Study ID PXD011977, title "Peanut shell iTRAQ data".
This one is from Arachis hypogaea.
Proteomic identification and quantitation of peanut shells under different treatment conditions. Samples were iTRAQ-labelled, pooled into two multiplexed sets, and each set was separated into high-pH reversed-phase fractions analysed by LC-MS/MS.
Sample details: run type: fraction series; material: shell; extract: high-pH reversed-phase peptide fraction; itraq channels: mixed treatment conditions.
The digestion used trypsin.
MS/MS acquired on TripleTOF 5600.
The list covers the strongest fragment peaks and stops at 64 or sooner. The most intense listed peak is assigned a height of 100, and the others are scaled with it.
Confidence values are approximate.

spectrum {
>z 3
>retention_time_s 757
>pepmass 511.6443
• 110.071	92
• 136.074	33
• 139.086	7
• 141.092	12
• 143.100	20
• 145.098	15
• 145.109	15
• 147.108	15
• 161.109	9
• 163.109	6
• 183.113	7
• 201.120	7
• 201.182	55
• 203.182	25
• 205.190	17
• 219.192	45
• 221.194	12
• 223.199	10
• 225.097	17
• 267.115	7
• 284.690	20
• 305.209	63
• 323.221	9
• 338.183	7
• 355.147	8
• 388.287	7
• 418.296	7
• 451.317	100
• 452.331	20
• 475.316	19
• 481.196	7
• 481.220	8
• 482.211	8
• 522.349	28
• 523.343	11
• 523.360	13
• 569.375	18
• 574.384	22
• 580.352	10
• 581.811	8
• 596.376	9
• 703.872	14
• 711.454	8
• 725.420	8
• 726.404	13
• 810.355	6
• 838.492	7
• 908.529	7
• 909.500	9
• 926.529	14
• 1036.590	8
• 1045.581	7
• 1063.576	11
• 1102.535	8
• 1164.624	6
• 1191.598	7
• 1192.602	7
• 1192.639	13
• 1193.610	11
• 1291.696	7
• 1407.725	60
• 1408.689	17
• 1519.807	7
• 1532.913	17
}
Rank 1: [iTRAQ8plex]-LGVHLEEK[iTRAQ8plex], strong, 90%; [iTRAQ8plex]-LGVSHHFK[iTRAQ8plex], very weak, 5%
Mods: an iTRAQ 8-plex tag on the N-terminus and an iTRAQ 8-plex tag on K8
Chemical formula: C55[13C]14H117N17[15N]2O19
Backbone bonds with an ion: 4 of 7
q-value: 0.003
Protein match: arginine--tRNA ligase (Ahy_B07g087421, A0A444YC37)
Protein positions: 321-328
Taxon: Arachis hypogaea
Neutral mass: 1531.911 Da
Explained peaks for the first candidate:
  110.071 imm. H
  418.296 b1
  451.317 y1
  475.316 b2
  574.384 b3
  1532.913 precursor